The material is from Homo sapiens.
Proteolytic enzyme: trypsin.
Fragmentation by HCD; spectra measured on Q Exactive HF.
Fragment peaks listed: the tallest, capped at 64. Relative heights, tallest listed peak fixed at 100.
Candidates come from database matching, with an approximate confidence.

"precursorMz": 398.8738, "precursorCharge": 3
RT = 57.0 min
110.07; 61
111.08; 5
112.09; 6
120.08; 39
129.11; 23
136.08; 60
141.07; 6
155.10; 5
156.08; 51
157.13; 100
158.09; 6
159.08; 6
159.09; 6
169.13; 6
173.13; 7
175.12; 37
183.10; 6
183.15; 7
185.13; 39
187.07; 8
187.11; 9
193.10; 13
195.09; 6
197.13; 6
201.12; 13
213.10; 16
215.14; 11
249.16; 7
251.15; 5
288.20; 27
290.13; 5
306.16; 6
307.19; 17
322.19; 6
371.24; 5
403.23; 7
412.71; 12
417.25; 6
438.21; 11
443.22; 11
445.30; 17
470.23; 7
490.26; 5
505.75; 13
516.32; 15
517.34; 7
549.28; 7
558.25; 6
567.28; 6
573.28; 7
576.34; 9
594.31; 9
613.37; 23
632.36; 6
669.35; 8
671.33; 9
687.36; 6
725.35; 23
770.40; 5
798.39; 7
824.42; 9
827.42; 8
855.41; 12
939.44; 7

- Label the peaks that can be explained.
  [(156.08, "y1 +H"), (213.10, "y2 +G"), (438.21, "y4 +PQ"), (594.31, "y5 +R"), (725.35, "y6 +M"), (824.42, "y7 +V"), (412.71, "y7^2"), (939.44, "y8 +D"), (470.23, "y8^2"), (505.75, "y9^2 +A"), (185.13, "b2 +AL"), (195.09, "y2-H2O"), (157.13, "a2"), (110.07, "Imm-H"), (112.09, "Imm-R-NH3")]

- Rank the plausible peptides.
  ALADVMRPQGH
Est. probability: 0.99
Close rivals: none

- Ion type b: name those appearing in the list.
  b2.